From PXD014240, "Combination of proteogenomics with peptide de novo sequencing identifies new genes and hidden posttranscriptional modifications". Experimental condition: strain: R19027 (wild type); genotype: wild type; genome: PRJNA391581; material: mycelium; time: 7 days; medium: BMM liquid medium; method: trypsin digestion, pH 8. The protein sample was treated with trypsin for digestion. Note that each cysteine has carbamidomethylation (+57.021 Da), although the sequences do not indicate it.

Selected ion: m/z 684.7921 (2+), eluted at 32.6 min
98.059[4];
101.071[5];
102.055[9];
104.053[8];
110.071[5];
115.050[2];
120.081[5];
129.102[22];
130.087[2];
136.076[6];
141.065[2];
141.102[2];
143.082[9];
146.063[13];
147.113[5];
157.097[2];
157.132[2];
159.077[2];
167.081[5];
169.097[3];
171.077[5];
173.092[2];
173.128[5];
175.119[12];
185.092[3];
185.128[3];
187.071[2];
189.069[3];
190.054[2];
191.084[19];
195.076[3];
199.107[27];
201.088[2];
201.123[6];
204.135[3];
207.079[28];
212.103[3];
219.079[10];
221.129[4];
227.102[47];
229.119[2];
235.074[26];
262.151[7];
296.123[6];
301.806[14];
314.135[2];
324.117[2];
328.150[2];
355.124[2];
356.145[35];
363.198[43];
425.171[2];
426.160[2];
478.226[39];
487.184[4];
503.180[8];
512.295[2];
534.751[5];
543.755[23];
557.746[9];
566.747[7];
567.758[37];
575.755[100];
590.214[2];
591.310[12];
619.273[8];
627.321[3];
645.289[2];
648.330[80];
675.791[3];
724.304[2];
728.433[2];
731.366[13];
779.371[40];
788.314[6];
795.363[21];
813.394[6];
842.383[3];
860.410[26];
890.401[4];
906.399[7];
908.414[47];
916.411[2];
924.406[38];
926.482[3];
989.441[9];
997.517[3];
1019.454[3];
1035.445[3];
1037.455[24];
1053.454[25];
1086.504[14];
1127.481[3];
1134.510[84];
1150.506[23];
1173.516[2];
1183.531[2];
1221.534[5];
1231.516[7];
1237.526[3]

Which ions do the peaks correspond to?
175.12: y1; 262.15: y2; 363.20: y3; 478.23: y4; 591.31: y5; 648.33: y6; 779.37: y7; 908.41: y8; 1037.46: y9; 1134.51: y10; 567.76: y10^2+; 1221.53: y11; 235.07: b2; 590.21: b5; 890.40: y8-18; 1019.45: y9-18; 171.08: b2-64; 207.08: a2; 675.79: precursor-18^2+; 157.10: int(SP-28); 167.08: int(SP-18); 185.09: int(SP); 189.07: int(MG); 199.11: int(PE-28); 201.12: int(ID-28); 227.10: int(PE); 229.12: int(ID); 296.12: int(SPE-18); 314.14: int(SPE); 356.15: int(PEE); 487.18: int(PEEM); 102.06: imm. E; 104.05: imm. M

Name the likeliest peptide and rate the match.
#1 M[Oxidation]SPEEMGIDTSR, 0.95
#2 MSPEEM[Oxidation]GIDTSR, 0.05
The site of the modification is ambiguous.
Probable co-eluting peptide: QGDAALWDVHTR (2+), giving 512.30: y4; 627.32: y5; 926.48: y7; 997.52: y8